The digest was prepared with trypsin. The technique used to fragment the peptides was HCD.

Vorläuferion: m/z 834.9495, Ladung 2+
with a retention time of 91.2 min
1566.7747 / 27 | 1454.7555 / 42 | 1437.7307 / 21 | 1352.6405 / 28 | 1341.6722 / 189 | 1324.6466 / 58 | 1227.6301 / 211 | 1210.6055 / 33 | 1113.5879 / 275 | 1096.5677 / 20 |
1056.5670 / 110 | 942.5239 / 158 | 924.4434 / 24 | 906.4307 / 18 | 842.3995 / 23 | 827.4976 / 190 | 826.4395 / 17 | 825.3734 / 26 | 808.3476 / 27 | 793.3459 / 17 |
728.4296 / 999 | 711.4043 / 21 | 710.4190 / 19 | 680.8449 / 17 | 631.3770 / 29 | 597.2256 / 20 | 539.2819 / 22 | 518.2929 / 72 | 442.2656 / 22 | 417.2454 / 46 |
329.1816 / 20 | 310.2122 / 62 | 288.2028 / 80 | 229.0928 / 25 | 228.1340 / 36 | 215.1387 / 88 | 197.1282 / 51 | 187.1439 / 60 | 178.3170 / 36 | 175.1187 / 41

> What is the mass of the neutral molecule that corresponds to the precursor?
Evaluating 2 × (m/z − 1.00728) gives 1667.884 Da.

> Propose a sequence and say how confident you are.
LTLNNGNDVPLTELR
Confidence in the match: 0.99
Competing matches: none

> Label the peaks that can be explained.
175.1187 → y1
288.2028 → y2
417.2454 → y3
518.2929 → y4
631.3770 → y5
728.4296 → y6
827.4976 → y7
942.5239 → y8
1056.5670 → y9
1113.5879 → y10
1227.6301 → y11
1341.6722 → y12
1454.7555 → y13
215.1387 → b2
442.2656 → b4
842.3995 → b8
710.4190 → y6-H2O
711.4043 → y6-NH3
1096.5677 → y10-NH3
1210.6055 → y11-NH3
1324.6466 → y12-NH3
1437.7307 → y13-NH3
197.1282 → b2-H2O
310.2122 → b3-H2O
539.2819 → b5-NH3
825.3734 → b8-NH3
924.4434 → b9-NH3
187.1439 → a2
826.4395 → parent-NH3 2+
228.1340 → LN internal
229.0928 → NN internal
329.1816 → TLN internal

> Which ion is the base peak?
m/z: 728.4296 | Ion: y6 | Description: the last 6 residues (PLTELR), charge 1+

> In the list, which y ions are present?
y1, y2, y3, y4, y5, y6, y7, y8, y9, y10, y11, y12 and y13.

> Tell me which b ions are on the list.
b2, b4 and b8.

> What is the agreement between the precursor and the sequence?
Using the theoretical m/z of 834.9494, one obtains an error of +0.1 ppm.